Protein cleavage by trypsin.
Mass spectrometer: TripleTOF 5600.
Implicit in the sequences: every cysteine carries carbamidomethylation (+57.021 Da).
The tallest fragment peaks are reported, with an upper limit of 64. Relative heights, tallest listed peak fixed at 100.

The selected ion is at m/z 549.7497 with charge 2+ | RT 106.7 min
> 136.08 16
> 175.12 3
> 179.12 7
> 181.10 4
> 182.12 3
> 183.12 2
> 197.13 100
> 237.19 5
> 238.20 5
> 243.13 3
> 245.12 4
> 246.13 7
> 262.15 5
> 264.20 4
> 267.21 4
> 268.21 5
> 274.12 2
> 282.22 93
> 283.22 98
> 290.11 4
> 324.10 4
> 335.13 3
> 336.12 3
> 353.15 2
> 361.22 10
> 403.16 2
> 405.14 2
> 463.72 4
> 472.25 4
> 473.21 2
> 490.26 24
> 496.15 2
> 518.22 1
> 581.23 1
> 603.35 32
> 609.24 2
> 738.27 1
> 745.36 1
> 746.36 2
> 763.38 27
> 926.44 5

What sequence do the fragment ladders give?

Since the precursor at m/z 549.7497 has charge 2+, its neutral mass is 1097.485 Da.

y series, read from the C-terminus, starting from water plus a proton (19.018):
y1 175.12: +156.10 = R
y2 262.15: +87.03 = S
y3 361.22: +99.07 = V
y4 490.26: +129.04 = E
y5 603.35: +113.09 = L/I
y6 763.38: +160.03 = C(+57.02)
y7 926.44: +163.06 = Y
Remainder from the last y ion to MH+: 172.05 = a gap that may be D + G (this step gives no order)

The b ions, taken from the N-terminus, build up from a proton (1.007):
b ion 336.12: +335.11 = an unread stretch
b ion 496.15: +160.03 = C(+57.02)
b ion 609.24: +113.09 = L/I
b ion 738.27: +129.03 = E
Last b ion to whole peptide (MH+, less water): 342.21 = an unread stretch

What the steps support is <gap 172.05>YCLEVSR; they leave the rest open. L = Leu or Ile.

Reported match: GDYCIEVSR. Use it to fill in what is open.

172.05 = GD (calculated 172.048)
The whole peptide comes to 1097.481 Da, against 1097.485 measured.

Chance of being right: 0.99
Fragment annotation: Y immonium (136.08) | y1 (175.12) | y2-17 (245.12) | y2 (262.15) | b3 (336.12) | y3 (361.22) | int(CIE) (403.16) | y7^2+ (463.72) | y4-18 (472.25) | y4 (490.26) | b4 (496.15) | y5 (603.35) | b5 (609.24) | b6 (738.27) | y6-18 (745.36) | y6-17 (746.36) | y6 (763.38) | y7 (926.44)